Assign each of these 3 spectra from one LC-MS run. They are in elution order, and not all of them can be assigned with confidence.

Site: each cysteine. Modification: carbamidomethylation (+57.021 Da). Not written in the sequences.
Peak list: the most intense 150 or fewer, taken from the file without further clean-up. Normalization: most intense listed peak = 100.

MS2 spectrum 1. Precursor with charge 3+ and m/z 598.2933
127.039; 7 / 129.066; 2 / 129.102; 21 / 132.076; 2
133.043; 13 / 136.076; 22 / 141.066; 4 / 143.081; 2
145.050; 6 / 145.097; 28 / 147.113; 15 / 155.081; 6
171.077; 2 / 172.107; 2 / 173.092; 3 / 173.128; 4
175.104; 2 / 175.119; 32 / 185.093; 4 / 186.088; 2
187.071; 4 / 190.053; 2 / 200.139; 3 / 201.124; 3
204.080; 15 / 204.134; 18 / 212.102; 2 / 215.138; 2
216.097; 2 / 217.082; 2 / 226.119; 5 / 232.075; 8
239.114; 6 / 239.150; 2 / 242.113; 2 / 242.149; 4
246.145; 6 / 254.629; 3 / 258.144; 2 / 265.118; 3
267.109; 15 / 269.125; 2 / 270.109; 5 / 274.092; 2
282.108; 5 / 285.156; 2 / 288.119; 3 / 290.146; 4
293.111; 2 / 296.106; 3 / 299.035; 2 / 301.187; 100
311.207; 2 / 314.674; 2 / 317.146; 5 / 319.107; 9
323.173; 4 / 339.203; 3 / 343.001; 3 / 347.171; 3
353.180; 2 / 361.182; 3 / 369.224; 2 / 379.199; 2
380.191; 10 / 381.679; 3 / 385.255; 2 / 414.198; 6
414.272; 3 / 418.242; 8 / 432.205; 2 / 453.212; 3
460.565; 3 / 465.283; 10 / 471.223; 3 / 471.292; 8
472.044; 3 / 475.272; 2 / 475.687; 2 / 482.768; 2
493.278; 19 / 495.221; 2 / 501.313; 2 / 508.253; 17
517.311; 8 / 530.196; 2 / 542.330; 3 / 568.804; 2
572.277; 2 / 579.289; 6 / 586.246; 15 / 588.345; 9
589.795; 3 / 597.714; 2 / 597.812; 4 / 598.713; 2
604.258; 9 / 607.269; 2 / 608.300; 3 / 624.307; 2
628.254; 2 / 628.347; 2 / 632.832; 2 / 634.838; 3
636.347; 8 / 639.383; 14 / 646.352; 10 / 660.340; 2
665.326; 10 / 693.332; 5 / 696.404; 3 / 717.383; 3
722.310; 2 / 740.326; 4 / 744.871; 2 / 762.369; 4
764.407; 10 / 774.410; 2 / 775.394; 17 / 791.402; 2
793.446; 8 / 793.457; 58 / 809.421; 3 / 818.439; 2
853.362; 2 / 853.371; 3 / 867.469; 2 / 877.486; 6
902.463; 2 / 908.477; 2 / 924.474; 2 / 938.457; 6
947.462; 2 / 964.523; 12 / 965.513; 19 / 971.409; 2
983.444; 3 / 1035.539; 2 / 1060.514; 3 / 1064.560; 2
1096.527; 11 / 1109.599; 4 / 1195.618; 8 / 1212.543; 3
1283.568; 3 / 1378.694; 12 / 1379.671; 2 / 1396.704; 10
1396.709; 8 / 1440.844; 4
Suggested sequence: HELQANCYKEVKDR isolated at M+3 - 0.90
Chemical formula: C75H120N24O25S
Bond coverage: 11 of 13
Organism: Canis lupus
Precursor neutral mass: 1791.858 Da (M+3 peak)
Interpreted peaks: 133.043 (C(cam) immonium); 136.076 (Y immonium); 175.119 (y1); 239.114 (a2); 254.629 (b4^2+); 267.109 (b2); 290.146 (y2); 314.674 (y5-18^2+); 347.171 (b6^2+); 380.191 (b3); 418.242 (y3); 508.253 (b4); 517.311 (y4); 579.289 (b5); 628.347 (y5-18); 646.352 (y5); 693.332 (b6); 853.371 (b7)

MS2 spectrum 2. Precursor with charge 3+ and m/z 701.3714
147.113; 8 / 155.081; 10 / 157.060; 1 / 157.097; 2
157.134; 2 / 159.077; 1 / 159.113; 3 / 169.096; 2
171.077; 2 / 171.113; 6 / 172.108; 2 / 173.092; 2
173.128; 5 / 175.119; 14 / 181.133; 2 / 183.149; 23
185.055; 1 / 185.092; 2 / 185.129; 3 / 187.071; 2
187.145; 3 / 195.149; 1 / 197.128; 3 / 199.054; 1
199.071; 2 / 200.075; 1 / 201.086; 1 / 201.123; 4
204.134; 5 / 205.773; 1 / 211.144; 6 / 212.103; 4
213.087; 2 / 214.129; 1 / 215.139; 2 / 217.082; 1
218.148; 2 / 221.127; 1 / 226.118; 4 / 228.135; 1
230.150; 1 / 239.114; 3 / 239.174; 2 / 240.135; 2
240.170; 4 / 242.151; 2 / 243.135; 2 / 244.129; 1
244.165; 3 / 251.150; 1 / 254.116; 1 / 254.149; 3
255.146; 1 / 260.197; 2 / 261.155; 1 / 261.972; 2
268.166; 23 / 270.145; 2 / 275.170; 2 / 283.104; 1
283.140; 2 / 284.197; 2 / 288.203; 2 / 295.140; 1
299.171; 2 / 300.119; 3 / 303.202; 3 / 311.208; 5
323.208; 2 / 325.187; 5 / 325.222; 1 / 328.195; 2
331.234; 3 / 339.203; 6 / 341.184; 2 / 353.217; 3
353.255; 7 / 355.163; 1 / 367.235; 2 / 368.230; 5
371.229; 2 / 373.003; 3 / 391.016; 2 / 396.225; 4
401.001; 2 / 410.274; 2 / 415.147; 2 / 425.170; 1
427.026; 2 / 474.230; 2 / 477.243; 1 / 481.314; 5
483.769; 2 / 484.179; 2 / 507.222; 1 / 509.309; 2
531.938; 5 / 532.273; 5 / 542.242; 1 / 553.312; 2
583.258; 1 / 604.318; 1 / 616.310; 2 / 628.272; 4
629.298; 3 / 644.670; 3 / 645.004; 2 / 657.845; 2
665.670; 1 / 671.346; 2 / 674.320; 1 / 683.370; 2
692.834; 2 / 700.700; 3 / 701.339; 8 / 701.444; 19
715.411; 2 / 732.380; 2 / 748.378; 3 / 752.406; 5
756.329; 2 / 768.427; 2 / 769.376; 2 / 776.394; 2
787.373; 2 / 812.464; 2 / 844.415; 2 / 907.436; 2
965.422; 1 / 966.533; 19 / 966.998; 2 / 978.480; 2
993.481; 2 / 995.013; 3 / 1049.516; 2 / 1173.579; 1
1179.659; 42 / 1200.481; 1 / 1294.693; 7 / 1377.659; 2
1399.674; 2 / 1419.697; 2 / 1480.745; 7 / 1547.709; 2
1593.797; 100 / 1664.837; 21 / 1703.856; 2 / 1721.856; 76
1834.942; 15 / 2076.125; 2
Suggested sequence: LGPLGAP[+15.9949]GEDGRPGPP[+15.9949]GSIGIR - 0.75; alternatively something unlisted - 0.25
Precursor neutral mass: 2101.092 Da
Interpreted peaks: 155.081 (internal-GP); 157.097 (internal-AP[+15.9949]-28); 159.077 (internal-GE-28); 171.077 (internal-P[+15.9949]G); 171.113 (b2); 173.128 (internal-SI-28); 175.119 (y1); 183.149 (internal-PL-28); 185.092 (internal-AP[+15.9949]); 187.071 (internal-GE); 201.123 (internal-SI); 211.144 (internal-PL); 214.129 (internal-GR); 240.170 (a3); 242.151 (internal-LGA); 268.166 (b3); 284.197 (internal-IGI); 288.203 (y2); 300.119 (internal-P[+15.9949]GE); 325.187 (internal-GPLG); 328.195 (y3-17); 339.203 (internal-PLGA); 355.163 (internal-PP[+15.9949]GS); 371.229 (internal-SIGI); 415.147 (internal-P[+15.9949]GED); 481.314 (a6); 483.769 (y10^2+); 509.309 (b6); 553.312 (y11-17^2+); 628.272 (internal-P[+15.9949]GEDGR); 644.670 (y20^3+); 645.004 (y20^3+ M+1); 715.411 (y7); 812.464 (y8); 966.533 (y10); 995.013 (y21^2+); 1179.659 (y12); 1294.693 (y13); 1480.745 (y15); 1593.797 (y16); 1664.837 (y17); 1703.856 (y18-18); 1721.856 (y18); 1834.942 (y19)

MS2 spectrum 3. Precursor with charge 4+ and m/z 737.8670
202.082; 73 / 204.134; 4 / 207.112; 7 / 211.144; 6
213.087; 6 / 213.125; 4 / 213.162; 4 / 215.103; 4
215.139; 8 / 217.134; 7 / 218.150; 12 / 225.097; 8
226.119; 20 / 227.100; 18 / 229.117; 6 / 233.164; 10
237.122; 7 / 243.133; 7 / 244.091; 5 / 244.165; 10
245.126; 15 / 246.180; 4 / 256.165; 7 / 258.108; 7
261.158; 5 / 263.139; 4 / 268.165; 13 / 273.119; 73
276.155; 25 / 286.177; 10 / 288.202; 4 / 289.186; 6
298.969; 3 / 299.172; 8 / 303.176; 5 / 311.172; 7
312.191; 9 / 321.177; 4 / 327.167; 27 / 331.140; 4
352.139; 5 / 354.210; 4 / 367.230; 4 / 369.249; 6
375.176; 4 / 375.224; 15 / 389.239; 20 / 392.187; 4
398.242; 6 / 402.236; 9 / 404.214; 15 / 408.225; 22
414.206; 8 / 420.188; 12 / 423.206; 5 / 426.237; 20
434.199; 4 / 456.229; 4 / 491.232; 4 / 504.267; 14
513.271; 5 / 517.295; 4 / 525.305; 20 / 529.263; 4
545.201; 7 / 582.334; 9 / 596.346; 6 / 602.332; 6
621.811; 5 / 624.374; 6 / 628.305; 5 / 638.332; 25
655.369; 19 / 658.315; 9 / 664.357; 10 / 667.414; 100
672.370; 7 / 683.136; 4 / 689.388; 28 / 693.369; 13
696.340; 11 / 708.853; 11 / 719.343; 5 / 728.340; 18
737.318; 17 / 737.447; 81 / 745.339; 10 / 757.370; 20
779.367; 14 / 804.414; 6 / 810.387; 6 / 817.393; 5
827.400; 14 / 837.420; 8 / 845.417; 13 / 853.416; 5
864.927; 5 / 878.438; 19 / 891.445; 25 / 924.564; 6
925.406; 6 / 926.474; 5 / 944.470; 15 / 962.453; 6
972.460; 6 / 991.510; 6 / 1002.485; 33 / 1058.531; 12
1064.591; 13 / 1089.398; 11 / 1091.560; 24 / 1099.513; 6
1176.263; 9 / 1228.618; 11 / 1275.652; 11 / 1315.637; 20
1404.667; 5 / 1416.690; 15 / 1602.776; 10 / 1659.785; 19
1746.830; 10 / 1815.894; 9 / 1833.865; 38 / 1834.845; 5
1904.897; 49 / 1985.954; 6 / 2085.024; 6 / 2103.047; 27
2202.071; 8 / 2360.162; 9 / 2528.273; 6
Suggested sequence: NSAFPAGTVVVASSGWTSHSISDGKDLEK isolated at M+1 - 0.99
Chemical formula: C128H199N35O45
Bond coverage: 22 of 28
Precursor neutral mass: 2947.439 Da (M+1 peak)
Interpreted peaks: 202.082 (b2); 215.139 (internal-LE-28); 225.097 (internal-SH); 226.119 (internal-PAG); 229.117 (internal-DL); 243.133 (internal-LE); 245.126 (a3); 273.119 (b3); 276.155 (y2); 327.167 (internal-PAGT); 331.140 (internal-SGW); 369.249 (internal-VVVA); 389.239 (y3); 420.188 (b4); 426.237 (internal-PAGTV); 504.267 (y4); 525.305 (internal-PAGTVV); 689.388 (y6); 708.853 (y13^2+); 728.340 (b8-18); 804.414 (y7); 827.400 (b9-18); 845.417 (b9); 891.445 (y8); 926.474 (b10-18); 944.470 (b10); 972.460 (b20^2+); 1002.485 (y19^2+); 1091.560 (y10); 1228.618 (y11); 1315.637 (y12); 1416.690 (y13); 1602.776 (y14); 1659.785 (y15); 1746.830 (y16); 1833.865 (y17); 1904.897 (y18); 1985.954 (y19-18); 2085.024 (y20-18); 2103.047 (y20); 2360.162 (y23); 2528.273 (y25)

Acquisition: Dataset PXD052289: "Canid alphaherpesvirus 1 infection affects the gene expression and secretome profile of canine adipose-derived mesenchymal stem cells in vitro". The sample under study is from Canis lupus familiaris. The study asks how infection with canid alphaherpesvirus 1 changes canine adipose-derived mesenchymal stem cells. Cells from six donor dogs were left uninfected or infected, and the proteins they secreted into serum-free medium over 48 hours were profiled by label-free LC-MS/MS. Experimental condition: material: secretome (conditioned medium) of adipose-derived mesenchymal stem cells; medium: DMEM low glucose. Protease used: trypsin. Analysis was carried out on Q Exactive Plus.